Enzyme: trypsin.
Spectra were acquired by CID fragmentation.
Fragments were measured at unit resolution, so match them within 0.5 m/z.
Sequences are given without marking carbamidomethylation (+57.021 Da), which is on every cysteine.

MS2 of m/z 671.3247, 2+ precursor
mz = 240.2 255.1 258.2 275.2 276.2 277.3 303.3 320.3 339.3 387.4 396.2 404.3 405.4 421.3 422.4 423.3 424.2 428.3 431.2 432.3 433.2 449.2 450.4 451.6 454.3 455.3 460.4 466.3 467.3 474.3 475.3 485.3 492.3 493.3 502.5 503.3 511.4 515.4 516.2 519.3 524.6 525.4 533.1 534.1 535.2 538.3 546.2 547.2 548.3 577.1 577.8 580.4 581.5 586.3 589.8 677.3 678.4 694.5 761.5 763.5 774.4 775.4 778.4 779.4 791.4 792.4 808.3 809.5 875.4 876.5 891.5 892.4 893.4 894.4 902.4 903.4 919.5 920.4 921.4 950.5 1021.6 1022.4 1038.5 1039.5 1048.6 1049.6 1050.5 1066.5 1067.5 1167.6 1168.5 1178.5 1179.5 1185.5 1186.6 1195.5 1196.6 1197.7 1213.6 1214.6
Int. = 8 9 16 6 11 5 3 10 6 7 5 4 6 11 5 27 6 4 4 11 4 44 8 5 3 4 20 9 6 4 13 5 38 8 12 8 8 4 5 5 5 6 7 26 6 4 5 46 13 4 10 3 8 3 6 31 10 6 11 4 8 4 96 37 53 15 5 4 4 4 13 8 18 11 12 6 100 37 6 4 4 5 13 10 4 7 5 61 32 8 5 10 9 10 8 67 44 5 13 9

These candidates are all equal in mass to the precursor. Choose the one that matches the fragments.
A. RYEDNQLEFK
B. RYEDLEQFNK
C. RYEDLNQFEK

Answer: C
Tally of matched b and y ions: 15 for A, 11 for B and 18 for C.

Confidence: 0.99
Assigned peaks: 258.2 -> y2-H2O; 276.2 -> y2; 303.3 -> b2-NH3; 421.3 -> a3; 423.3 -> y3; 424.2 -> y3 isotope; 431.2 -> b3-H2O; 432.3 -> b3-NH3; 433.2 -> b3-NH3 isotope; 449.2 -> b3; 450.4 -> b3 isotope; 460.4 -> b7++; 546.2 -> b4-H2O; 547.2 -> b4-NH3; 548.3 -> b4-NH3 isotope; 677.3 -> b5; 678.4 -> b5 isotope; 761.5 -> y6-NH3; 774.4 -> b6-NH3; 775.4 -> b6-NH3 isotope; 778.4 -> y6; 779.4 -> y6 isotope; 791.4 -> b6; 792.4 -> b6 isotope; 875.4 -> y7-H2O; 876.5 -> y7-NH3; 893.4 -> y7; 894.4 -> y7 isotope; 902.4 -> b7-NH3; 903.4 -> b7-NH3 isotope; 919.5 -> b7; 920.4 -> b7 isotope; 1038.5 -> a8; 1049.6 -> b8-NH3; 1050.5 -> b8-NH3 isotope; 1066.5 -> b8; 1067.5 -> b8 isotope; 1178.5 -> b9-NH3; 1179.5 -> b9-NH3 isotope; 1185.5 -> y9; 1186.6 -> y9 isotope; 1195.5 -> b9; 1196.6 -> b9 isotope